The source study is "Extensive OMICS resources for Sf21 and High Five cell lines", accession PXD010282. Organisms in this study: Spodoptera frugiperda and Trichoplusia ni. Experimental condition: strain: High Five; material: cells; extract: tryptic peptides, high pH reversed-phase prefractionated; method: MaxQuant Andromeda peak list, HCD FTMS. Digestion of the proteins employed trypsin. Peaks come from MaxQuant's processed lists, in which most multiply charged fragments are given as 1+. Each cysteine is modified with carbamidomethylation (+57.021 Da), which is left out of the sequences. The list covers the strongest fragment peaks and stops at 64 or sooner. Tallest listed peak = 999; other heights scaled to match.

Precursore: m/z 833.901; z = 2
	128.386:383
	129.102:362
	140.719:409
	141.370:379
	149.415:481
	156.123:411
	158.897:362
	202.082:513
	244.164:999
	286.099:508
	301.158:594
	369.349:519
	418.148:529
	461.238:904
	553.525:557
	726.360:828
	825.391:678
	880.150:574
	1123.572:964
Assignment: NSVNEHFIHQGQEK
Confidence: 0.90
Chemical formula: C71H107N23O24
Theoretical neutral mass: 1665.7859 Da
Explained intensity: 39%
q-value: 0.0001
Fragment assignments:
ion	m/z
y1-H2O	129.102
b2	202.082
y4	461.238
y6	726.360
precursor-NH3^2	825.391
y9	1123.572